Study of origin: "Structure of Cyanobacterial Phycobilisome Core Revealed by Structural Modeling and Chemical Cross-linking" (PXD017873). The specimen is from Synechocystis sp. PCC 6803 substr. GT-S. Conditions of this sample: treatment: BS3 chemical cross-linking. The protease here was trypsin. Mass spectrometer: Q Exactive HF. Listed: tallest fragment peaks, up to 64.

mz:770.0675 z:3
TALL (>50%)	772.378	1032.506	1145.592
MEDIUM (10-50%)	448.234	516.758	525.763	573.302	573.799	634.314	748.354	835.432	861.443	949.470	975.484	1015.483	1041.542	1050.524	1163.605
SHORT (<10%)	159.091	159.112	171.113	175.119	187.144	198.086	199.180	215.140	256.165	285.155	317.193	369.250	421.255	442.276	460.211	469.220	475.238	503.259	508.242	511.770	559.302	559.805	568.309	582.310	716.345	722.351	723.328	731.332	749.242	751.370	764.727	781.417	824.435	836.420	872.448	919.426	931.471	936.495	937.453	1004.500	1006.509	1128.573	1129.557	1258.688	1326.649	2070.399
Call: LLGHN[Deamidated]GEINTLLGNINWMAAR (95%)
Modifications: deamidation on N5 | Molecular formula: C101H162N30O30S | Theoretical neutral mass: 2307.1794 Da | Error: +0.6 ppm | Cleavages seen: 14 of 20 | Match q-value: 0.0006 | Precursor neutral mass: 2307.181 Da
Annotated peaks: [(159.09, "immonium W"), (171.11, "int. LG"), (175.12, "y1"), (187.14, "int. TL-CO"), (199.18, "a2"), (215.14, "int. TL"), (285.16, "int. LGN"), (317.19, "y3"), (421.26, "b4"), (448.23, "y4"), (475.24, "b9²⁺"), (508.24, "y9-NH3²⁺"), (516.76, "y9²⁺"), (525.76, "b10²⁺"), (573.30, "y10²⁺"), (573.80, "b11-NH3²⁺"), (582.31, "b11²⁺"), (634.31, "y5"), (722.35, "b7"), (731.33, "y6-NH3"), (748.35, "y6"), (835.43, "b8"), (861.44, "y7"), (931.47, "b9-H2O"), (949.47, "b9"), (975.48, "y8"), (1004.50, "y18-NH3²⁺"), (1015.48, "y9-NH3"), (1032.51, "y9"), (1050.52, "b10"), (1128.57, "y10-NH3"), (1145.59, "y10"), (1163.61, "b11"), (1258.69, "y11")]